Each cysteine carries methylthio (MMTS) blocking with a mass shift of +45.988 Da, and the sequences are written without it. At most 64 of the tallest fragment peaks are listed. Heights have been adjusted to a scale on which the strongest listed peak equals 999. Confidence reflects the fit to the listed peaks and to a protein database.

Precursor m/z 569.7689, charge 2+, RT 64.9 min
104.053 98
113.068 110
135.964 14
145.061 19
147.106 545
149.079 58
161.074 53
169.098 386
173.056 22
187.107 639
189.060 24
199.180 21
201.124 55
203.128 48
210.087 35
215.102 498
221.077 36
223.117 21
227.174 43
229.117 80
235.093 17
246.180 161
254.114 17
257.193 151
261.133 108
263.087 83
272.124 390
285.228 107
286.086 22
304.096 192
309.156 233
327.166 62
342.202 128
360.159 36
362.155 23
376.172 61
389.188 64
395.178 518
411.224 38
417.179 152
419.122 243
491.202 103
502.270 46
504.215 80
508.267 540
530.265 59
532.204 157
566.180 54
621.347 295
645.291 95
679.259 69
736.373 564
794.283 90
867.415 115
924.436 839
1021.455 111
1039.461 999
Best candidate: VDGMDILCVK, probability 99%
Modified residues: only the fixed ones | Molecular formula: C47H83N11O15S3 | Share of listed intensity explained: 72% | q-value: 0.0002 | Source protein: Pyruvate dehydrogenase E1 component subunit alpha (PDHA1, A0AAD8DF95) | Position in protein: 263-272
Assignments:
246.180,y(2)
395.178,y(3)
508.267,y(4)
621.347,y(5)
736.373,y(6)
867.415,y(7)
924.436,y(8)
1039.461,y(9)
215.102,b(2)
272.124,b(3)
1021.455,y(9)-H2O
254.114,b(3)-H2O
187.107,a(2)
145.061,internal DG-CO
173.056,internal DG
199.180,internal IL-CO
201.124,internal DI-CO
227.174,internal IL
229.117,internal DI
235.093,internal LC-CO
263.087,internal LC
304.096,internal DGM
342.202,internal DIL
360.159,internal MDI
362.155,internal LCV
376.172,internal ILC
417.179,internal GMDI
419.122,internal DGMD
491.202,internal DILC
104.053,imm(M)

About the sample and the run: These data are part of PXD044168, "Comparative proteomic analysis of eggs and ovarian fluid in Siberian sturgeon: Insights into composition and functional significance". In terms of species, the sample is from Acipenser baerii. Protein digestion was performed with trypsin. Measurements were performed with Orbitrap Exploris 480 as the instrument.